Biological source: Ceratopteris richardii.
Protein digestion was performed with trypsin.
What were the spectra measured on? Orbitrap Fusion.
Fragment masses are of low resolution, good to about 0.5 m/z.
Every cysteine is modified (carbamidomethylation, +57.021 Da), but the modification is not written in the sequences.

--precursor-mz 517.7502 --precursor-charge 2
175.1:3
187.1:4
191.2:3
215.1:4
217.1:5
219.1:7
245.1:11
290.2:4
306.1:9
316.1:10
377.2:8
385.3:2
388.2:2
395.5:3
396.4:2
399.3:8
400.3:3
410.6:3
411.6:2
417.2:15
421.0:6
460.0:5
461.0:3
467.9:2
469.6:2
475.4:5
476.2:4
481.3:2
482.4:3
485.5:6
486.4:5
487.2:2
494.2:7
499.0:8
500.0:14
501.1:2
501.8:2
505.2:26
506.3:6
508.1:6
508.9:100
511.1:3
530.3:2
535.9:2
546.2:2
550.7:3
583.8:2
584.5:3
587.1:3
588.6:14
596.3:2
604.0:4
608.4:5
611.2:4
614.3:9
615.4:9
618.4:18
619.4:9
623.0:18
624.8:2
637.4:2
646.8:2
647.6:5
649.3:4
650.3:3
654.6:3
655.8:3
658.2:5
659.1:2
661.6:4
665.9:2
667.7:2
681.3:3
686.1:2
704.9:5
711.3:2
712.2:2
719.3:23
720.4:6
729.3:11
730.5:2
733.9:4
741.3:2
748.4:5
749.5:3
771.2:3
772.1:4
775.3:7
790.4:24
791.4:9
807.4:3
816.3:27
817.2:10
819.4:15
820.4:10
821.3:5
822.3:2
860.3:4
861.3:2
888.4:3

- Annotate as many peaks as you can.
  y1 (175.1) | a2 (217.1) | b2 (245.1) | y2 (306.1) | b3 (316.1) | y3 (377.2) | b4 (417.2) | y4 (505.2) | y4 isotope (506.3) | p-H2O++ (508.9) | b5 (530.3) | y5 (618.4) | y5 isotope (619.4) | b7-H2O (711.3) | y6 (719.3) | y6 isotope (720.4) | b7 (729.3) | b7 isotope (730.5) | y7 (790.4) | y7 isotope (791.4) | b8 (860.3) | b8 isotope (861.3)

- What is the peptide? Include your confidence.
  DEATIQAMR (near certain, 99%)

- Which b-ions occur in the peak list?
  b2, b3, b4, b5, b7 and b8.

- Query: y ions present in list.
  y1, y2, y3, y4, y5, y6 and y7.

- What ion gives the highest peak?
  The identity of the m/z 508.9 peak is p-H2O++: the whole peptide after loss of water.